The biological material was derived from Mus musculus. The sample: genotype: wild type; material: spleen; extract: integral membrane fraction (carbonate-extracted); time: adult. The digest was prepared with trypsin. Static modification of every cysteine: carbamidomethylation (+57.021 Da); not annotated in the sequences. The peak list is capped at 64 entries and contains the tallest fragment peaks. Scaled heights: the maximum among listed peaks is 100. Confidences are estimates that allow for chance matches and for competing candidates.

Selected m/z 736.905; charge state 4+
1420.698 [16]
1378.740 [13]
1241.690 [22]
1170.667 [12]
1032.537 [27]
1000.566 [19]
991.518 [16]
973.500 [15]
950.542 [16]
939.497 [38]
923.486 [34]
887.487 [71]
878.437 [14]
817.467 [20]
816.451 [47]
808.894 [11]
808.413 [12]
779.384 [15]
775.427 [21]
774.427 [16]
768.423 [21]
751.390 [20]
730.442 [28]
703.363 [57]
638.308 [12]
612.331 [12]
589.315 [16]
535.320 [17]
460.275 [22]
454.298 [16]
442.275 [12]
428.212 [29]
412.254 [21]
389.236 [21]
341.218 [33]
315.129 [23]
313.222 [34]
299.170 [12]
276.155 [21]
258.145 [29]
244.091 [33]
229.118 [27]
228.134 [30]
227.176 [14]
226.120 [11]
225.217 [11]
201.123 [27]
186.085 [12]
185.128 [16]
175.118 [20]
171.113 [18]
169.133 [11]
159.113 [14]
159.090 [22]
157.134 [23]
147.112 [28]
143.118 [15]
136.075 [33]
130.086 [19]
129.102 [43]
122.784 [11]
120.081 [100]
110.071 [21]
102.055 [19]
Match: IGGILANELSVDEAALHAAVIAINEAIEK
Probability correct: 0.99
Monoisotopic mass: 2943.5917 Da
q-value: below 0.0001
Protein: Ras GTPase-activating-like protein IQGAP2 (Iqgap2, Q3UQ44)
Residues: 199-227
Protein's organism: Mus musculus
Stretches of unproven order: I1-G2, A6-E8, S10-V11, D12-E13, A14-H17
Ions assigned: 102.055 [Imm-E], 110.071 [Imm-H], 129.102 [y1-H2O], 130.086 [y1-NH3], 143.118 [a2], 147.112 [y1], 157.134 [int. LA-CO], 171.113 [b2], 185.128 [int. LA], 186.085 [int. AN], 201.123 [int. LS], 227.176 [int. IL], 228.134 [b3], 244.091 [int. NE], 258.145 [y2-H2O], 276.155 [y2], 299.170 [int. LAN], 313.222 [a4], 315.129 [int. ANE], 341.218 [b4], 389.236 [y3], 412.254 [int. ILAN], 428.212 [int. LANE], 454.298 [b5], 460.275 [y4], 589.315 [y5], 703.363 [y6], 751.390 [b8-NH3], 768.423 [b8], 816.451 [y7], 817.467 [y16++], 887.487 [y8], 923.486 [b19++], 939.497 [y18++], 950.542 [b10-H2O], 1000.566 [y9], 1032.537 [y20++], 1170.667 [y11], 1241.690 [y12], 1378.740 [y27-H2O++]